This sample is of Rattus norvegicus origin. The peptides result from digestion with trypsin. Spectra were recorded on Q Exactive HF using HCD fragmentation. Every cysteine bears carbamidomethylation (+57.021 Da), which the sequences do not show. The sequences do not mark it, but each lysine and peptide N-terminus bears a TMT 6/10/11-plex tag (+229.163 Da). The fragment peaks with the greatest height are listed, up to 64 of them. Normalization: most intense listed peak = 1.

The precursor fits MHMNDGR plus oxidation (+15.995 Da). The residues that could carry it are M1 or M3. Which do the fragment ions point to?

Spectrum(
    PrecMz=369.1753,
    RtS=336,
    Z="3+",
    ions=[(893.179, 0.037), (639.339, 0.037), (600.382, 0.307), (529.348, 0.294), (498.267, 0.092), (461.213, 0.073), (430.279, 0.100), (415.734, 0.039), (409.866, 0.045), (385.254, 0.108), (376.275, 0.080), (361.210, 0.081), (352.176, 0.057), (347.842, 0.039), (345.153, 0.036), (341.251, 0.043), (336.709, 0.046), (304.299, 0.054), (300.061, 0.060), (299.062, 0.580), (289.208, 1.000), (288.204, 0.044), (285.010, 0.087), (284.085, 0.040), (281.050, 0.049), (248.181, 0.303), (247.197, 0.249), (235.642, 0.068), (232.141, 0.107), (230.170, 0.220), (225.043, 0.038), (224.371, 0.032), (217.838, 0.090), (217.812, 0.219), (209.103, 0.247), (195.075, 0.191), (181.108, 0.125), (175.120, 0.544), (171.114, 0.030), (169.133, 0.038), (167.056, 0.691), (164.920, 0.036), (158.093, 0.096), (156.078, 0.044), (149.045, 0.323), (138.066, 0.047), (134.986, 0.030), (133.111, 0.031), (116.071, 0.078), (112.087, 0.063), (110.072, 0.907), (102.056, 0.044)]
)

It sits on M3: MHM(ox)NDGR. b1 at 361.210 and b2 at 498.267 can be explained by M3 but not by M1.

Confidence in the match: 98%
Matched peaks:
ion	m/z
H immonium	110.072
R-NH3 immonium	112.087
y1-NH3	158.093
y1	175.120
intact tag	230.170
y2	232.141
precursor-CH4SO^3+	347.842
b1	361.210
y4	461.213
b2	498.267